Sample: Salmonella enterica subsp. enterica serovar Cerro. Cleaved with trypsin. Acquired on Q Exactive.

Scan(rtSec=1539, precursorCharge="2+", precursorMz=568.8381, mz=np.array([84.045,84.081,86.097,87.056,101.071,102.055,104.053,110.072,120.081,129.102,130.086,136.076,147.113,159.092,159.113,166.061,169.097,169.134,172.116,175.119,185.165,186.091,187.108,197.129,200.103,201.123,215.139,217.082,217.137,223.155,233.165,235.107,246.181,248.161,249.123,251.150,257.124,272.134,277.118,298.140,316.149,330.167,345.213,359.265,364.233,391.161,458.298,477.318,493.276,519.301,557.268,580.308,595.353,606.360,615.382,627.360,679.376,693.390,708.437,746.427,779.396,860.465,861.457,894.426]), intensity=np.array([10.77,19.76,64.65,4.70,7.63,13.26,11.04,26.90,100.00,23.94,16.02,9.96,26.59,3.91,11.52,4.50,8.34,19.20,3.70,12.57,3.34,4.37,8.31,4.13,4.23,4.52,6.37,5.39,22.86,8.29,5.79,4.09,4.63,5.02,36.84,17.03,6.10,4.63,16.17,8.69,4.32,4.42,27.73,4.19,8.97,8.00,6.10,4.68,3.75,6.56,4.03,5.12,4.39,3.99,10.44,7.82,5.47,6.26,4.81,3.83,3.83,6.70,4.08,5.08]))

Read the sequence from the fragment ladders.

The precursor is at m/z 568.8381, its charge is 2+, and its neutral mass is 1135.662 Da.

The y ladder begins at 19.018 (water plus a proton) and is read from the C-terminus:
y1 147.113: +128.095 = K
y2 248.161: +101.048 = T
y3 345.213: +97.052 = P
y4 458.298: +113.085 = L/I
y5 595.353: +137.055 = H
y6 708.437: +113.084 = L/I
From: last y ion; to: whole peptide (MH+); difference: 428.23 = an unassigned stretch

The b ladder begins at 1.007 (a proton) and is read from the N-terminus:
b2 187.108: +186.101 = a gap that could be S + V
b3 316.149: +129.041 = E
b(n) 679.376: +363.227 = an unassigned stretch

Given the precursor mass, the b ion at 316.149 and the y ion at 708.437 break bonds that are 113.09 apart: L/I

The steps fix <gap 186.101>ELLHLPTK, where a mass stands for residues that they leave open. Mass does not tell L from I, so L stands for either.

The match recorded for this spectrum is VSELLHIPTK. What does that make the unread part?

VS accounts for the 186.101 gap (calc. 186.100).
Its calculated mass is 1135.660 Da, and the precursor gives 1135.662.

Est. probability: 99%
Fragment matches:
84.045  immonium E-H2O
84.081  immonium K-NH3
86.097  immonium L/I
102.055  immonium E
110.072  immonium H
129.102  y1-H2O
130.086  y1-NH3
147.113  y1
159.113  a2
169.097  b2-H2O
187.108  b2
248.161  y2
298.140  b3-H2O
316.149  b3
330.167  internal SEL
345.213  y3
364.233  internal LLH
458.298  y4
477.318  internal LLHI
493.276  internal ELLH
519.301  y9(2+)
595.353  y5
679.376  b6
708.437  y6
Likely co-fragmented peptide: FENMGAQLVK (2+, m/z 568.79): y2 246.181, b2 277.118, y3 359.265, b3 391.161, y6 615.382, y8 860.465